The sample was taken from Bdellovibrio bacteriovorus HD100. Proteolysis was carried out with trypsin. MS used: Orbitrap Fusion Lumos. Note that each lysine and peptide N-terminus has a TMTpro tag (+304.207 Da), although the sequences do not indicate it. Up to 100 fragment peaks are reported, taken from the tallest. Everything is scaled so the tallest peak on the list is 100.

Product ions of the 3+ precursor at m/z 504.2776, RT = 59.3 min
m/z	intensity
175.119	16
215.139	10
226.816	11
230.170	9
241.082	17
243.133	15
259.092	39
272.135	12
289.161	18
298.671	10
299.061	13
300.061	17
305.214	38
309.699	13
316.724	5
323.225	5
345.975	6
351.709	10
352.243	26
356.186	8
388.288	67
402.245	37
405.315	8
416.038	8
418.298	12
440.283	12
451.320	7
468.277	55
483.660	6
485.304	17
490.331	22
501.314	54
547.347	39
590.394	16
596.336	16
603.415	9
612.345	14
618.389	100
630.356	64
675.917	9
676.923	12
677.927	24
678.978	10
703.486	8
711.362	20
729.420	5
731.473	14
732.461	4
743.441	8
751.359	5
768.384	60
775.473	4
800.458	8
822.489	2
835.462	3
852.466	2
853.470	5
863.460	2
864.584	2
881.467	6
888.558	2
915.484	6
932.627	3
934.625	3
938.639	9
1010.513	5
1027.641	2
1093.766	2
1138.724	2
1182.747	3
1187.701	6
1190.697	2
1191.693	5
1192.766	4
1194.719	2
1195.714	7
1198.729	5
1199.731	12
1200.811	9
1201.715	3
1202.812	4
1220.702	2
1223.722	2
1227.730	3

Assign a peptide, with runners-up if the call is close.
YQDGLEVINR
Certainty: near certain

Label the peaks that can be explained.
630.356  y5
768.384  b4
468.277  b1
501.314  y4
305.214  tag ion
402.245  y3
711.362  b3
289.161  y2
175.119  y1
596.336  b2
612.345  y5-H2O
272.135  y2-NH3
440.283  a1
800.458  y7
743.441  y6
881.467  b5
915.484  y8
751.359  b4-NH3
853.470  a5
1010.513  b6
863.460  b5-H2O

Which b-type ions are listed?
b1, b2, b3, b4, b5 and b6.

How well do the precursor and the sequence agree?
Computed m/z 504.2777, giving -0.1 ppm error.

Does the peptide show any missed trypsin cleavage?
Missed sites: 0.